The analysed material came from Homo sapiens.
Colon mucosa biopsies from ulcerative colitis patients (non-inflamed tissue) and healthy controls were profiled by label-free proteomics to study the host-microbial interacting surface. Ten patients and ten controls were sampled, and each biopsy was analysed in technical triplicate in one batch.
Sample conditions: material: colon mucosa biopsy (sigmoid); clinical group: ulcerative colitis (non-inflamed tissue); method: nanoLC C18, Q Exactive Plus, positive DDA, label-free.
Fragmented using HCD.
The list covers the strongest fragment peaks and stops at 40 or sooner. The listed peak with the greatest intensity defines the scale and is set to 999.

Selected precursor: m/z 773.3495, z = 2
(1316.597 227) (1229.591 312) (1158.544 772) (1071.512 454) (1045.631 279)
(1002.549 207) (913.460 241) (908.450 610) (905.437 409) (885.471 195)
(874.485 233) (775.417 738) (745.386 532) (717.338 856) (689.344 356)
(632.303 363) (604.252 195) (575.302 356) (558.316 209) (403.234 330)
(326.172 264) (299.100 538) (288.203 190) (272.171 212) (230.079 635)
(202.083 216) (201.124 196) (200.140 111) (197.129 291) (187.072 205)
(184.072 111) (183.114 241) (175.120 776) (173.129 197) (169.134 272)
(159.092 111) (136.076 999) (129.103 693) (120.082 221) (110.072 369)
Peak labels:
- y(1), 175.120
- y(3), 403.234
- y(5), 632.303
- y(6), 745.386
- y(7), 908.450
- y(8), 1071.512
- y(9), 1158.544
- y(10), 1229.591
- b(2), 230.079
- b(3)-H2O, 299.100
- a(2), 202.083
- immonium Y, 136.076
Proposed peptide: NDSASYYLNDLDR (secure)
Intensity explained: 44%
Backbone bonds with an ion: 9 of 12
Source protein: Guanine nucleotide-binding protein G(i) subunit alpha-3 (GNAI3, P08754)
Residues: 149-161
Species: Homo sapiens
Measured neutral mass: 1544.684 Da
Residues the ladder does not order: N1-D2, N9-D10, L11-D12